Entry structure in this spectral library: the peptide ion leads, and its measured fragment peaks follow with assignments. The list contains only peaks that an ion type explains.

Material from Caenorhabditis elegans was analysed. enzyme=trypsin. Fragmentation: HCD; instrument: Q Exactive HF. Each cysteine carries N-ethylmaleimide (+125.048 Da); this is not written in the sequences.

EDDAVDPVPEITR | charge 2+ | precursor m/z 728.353
102.06 7 <a1>
175.12 4 <y1>
227.07 7 <b2-H2O>
245.08 4 <b2>
286.14 5 <int. DAV>
302.10 6 <int. DDA>
326.17 37 <int. VPE>
342.09 29 <b3-H2O>
360.10 20 <b3>
401.17 5 <int. DDAV>
403.15 4 <a4>
413.13 20 <b4-H2O>
431.14 19 <b4>
502.21 4 <a5>
530.21 4 <b5>
615.35 28 <y5>
811.47 100 <y7>
926.49 44 <y8>
1025.56 11 <y9>
P(correct): 99%

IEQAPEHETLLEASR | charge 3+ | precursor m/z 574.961
172.11 7 <int. QA-CO>
175.12 11 <y1>
200.10 9 <int. QA>
215.14 98 <a2>
227.10 8 <int. PE>
240.10 17 <int. EQ-H2O>
243.13 54 <b2>
258.11 12 <int. EQ>
267.11 8 <int. EH>
298.14 9 <int. APE>
314.17 26 <int. LEA>
333.19 20 <y3>
364.16 8 <int. PEH>
371.19 15 <b3>
462.23 31 <y4>
528.28 45 <y9++>
632.32 11 <y11-H2O++>
641.33 96 <y11++>
676.84 48 <y12++>
688.40 16 <y6>
731.87 34 <y13-H2O++>
732.36 100 <y13-NH3++>
740.87 14 <y13++>
789.45 39 <y7>
796.39 30 <y14-H2O++>
796.89 33 <y14-H2O++ iso1>
918.49 39 <y8>
1035.47 11 <b9>
1055.55 21 <y9>
1281.64 26 <y11>
P(correct): 99%

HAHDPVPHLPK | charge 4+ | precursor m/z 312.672
88.04 27 <imm(D)>
110.07 100 <imm(H)>
129.10 21 <y1-H2O>
130.09 11 <y1-NH3>
147.11 17 <y1>
169.13 36 <int. PV-CO>
173.58 40 <b3++>
181.11 8 <a2>
185.09 4 <int. DP-CO>
197.13 12 <int. PV>
207.12 20 <int. PH-CO>
209.10 15 <b2>
213.09 6 <int. DP>
223.16 5 <int. HL-CO>
226.15 9 <y2-H2O>
231.10 27 <b4++>
235.12 49 <int. PH>
244.17 40 <y2>
251.15 12 <int. HL>
253.09 3 <int. HD>
279.62 10 <b5++>
296.18 12 <y5++>
297.81 6 <b8+++>
308.17 29 <precursor-H2O++++>
328.15 34 <b3-H2O>
346.16 10 <b3>
348.20 12 <int. PHL>
357.25 13 <y3>
377.68 6 <b7++>
431.24 4 <int. PVPH>
446.21 7 <b8++>
461.19 17 <b4>
494.31 4 <y4>
558.24 3 <b5>
591.36 21 <y5>
657.31 20 <b6>
P(correct): 99%

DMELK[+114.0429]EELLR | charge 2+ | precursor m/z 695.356
102.06 19 <imm(E)>
175.12 56 <y1>
219.08 100 <a2>
247.07 66 <b2>
288.20 24 <y2>
376.12 69 <b3>
401.29 23 <y3>
451.26 17 <y6++>
507.80 33 <y7++>
530.33 35 <y4>
563.32 21 <y8-H2O++>
637.84 10 <y9++>
659.37 94 <y5>
686.35 11 <precursor-H2O++>
901.51 97 <y6>
1014.60 59 <y7>
1143.64 45 <y8>
P(correct): 99%

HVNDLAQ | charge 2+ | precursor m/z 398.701
72.08 16 <imm(V)>
84.04 19 <imm(Q-NH3)>
86.10 63 <imm(L/I)>
87.06 11 <imm(N)>
88.04 8 <imm(D)>
101.07 13 <imm(Q)>
110.07 39 <imm(H)>
129.07 3 <y1-H2O>
130.05 60 <y1-NH3>
147.08 100 <y1>
201.09 12 <y2-NH3>
209.14 13 <a2>
218.11 16 <y2>
237.13 20 <b2>
329.15 3 <int. VND>
333.17 3 <b3-H2O>
351.18 3 <b3>
448.19 3 <b4-H2O>
466.20 42 <b4>
551.29 8 <a5>
579.29 27 <b5>
622.33 5 <a6>
650.33 12 <b6>
P(correct): 95%

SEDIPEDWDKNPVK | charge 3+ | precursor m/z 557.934
129.10 10 <y1-H2O>
130.09 5 <y1-NH3>
147.11 12 <y1>
189.09 56 <a2>
199.11 10 <int. PE-CO>
201.12 29 <int. DI-CO>
211.14 3 <int. IP>
217.08 34 <b2>
227.10 13 <int. PE>
229.12 7 <int. DI>
229.15 7 <y2-NH3>
244.13 4 <int. DK>
245.08 6 <int. ED>
314.10 5 <b3-H2O>
332.11 45 <b3>
342.13 12 <int. PED>
343.23 10 <y3>
457.28 5 <y4>
501.26 4 <y8++>
565.78 5 <y9++>
585.37 8 <y5>
605.30 3 <y10-H2O++>
605.80 4 <y10-H2O++ iso1>
614.30 100 <y10++>
643.24 7 <int. PEDWD>
670.84 5 <y11++>
700.40 6 <y6>
728.36 7 <y12++>
771.33 5 <int. PEDWDK>
886.48 6 <y7>
1001.51 14 <y8>
1130.55 7 <y9>
1227.60 14 <y10>
P(correct): 99%